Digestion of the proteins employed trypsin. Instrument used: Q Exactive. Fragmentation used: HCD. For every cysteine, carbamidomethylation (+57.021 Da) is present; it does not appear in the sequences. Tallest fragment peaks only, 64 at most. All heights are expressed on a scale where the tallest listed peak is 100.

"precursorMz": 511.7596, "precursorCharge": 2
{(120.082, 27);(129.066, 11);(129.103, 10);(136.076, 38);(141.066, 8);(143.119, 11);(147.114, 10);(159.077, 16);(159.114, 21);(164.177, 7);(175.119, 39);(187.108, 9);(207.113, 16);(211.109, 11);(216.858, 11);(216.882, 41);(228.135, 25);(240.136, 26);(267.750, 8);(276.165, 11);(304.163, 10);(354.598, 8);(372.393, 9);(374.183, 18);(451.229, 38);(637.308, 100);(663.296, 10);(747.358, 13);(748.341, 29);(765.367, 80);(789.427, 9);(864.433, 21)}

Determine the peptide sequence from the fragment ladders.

The precursor sits at m/z 511.7596 with charge 2+, so the neutral mass is 1021.505 Da.

From the C-terminus, the y series, with water plus one proton (19.018) as its origin:
y1 175.119: +156.101 = R
y2 304.163: +129.044 = E
y3 451.229: +147.066 = F
y4 637.308: +186.079 = W
y5 765.367: +128.059 = Q
y6 864.433: +99.066 = V
Step from the last y ion to MH+: 158.08 = a gap that fits A + S, or G + T (order open)

That gives (158.08 Da)VQWFER; these steps do not settle the rest.

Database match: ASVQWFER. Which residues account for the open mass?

158.08 Da is AS, whose residues add up to 158.069.
Whole peptide: calculated 1021.498 Da, measured 1021.505.

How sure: high, 99%
Fragment ions:
y1 175.119
y2 304.163
y3 451.229
y4 637.308
y5 765.367
y6 864.433
b2 159.077
y5-H2O 747.358
y5-NH3 748.341
y5-H2O²⁺ 374.183
b2-H2O 141.066
b3-H2O 240.136
internal SV-CO 159.114
internal SV 187.108
internal VQ 228.135
imm F 120.082